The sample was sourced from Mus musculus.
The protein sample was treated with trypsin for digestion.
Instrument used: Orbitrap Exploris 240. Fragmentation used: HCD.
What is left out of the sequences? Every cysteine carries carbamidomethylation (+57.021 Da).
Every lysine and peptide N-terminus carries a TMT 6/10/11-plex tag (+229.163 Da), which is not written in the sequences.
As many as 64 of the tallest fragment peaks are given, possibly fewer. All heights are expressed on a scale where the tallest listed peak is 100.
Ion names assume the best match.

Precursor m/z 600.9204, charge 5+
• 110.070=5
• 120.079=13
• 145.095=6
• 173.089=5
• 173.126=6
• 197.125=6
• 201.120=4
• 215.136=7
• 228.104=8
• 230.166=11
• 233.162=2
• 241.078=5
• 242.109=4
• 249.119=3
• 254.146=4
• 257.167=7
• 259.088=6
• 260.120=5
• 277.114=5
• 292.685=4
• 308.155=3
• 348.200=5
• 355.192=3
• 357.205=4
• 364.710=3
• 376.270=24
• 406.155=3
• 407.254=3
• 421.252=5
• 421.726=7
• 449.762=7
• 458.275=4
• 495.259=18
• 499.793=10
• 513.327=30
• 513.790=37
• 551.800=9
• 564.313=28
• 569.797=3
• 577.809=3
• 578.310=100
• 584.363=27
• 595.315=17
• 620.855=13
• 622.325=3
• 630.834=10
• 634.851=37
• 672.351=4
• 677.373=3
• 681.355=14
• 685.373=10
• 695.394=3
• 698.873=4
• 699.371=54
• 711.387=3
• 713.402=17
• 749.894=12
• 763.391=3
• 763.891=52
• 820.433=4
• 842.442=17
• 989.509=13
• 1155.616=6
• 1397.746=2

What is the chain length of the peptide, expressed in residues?
A total of 22 residues.

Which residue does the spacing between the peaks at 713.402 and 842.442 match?
The gap comes to 129.040. The residue that fits is glutamate (E), residue mass 129.043.

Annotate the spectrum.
[(376.270, "y1"), (513.327, "y2"), (257.167, "y2^2"), (584.363, "y3"), (292.685, "y3^2"), (713.402, "y4"), (357.205, "y4^2"), (842.442, "y5"), (421.726, "y5^2"), (989.509, "y6"), (495.259, "y6^2"), (551.800, "y7^2"), (595.315, "y8^2"), (630.834, "y9^2"), (681.355, "y10^2"), (364.710, "b4^2"), (421.252, "b5^2"), (449.762, "b6^2"), (513.790, "b7^2"), (1155.616, "b8"), (578.310, "b8^2"), (634.851, "b9^2"), (1397.746, "b10"), (699.371, "b10^2"), (763.891, "b11^2"), (820.433, "b12^2"), (695.394, "y4-18"), (348.200, "y4-18^2"), (622.325, "y9-17^2"), (672.351, "y10-18^2"), (711.387, "b4-17"), (569.797, "b8-17^2"), (145.095, "TA-28 internal"), (173.089, "TA internal"), (173.126, "SL-28 internal"), (197.125, "LT-18 internal"), (201.120, "SL internal"), (215.136, "LT internal"), (241.078, "EE-18 internal"), (242.109, "TAS-18 internal"), (249.119, "FE-28 internal"), (259.088, "EE internal"), (260.120, "TAS internal"), (277.114, "FE internal"), (406.155, "FEE internal"), (110.070, "Imm-H"), (120.079, "Imm-F"), (230.166, "cleaved tag")]

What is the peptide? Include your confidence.
VRDQLGQELEELTASLFEEAHK
Certainty: 0.99

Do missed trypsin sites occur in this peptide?
It contains 1, located after R2.

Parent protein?
RAB3A interacting protein (Rab3ip, A0A1W2P7K6), residues 185 to 206.

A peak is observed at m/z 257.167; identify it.
The peak at m/z 257.167 is y2^2: the last 2 residues (HK), charge 2+.

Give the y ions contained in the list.
y1, y2, y3, y4, y5, y6, y7, y8, y9 and y10.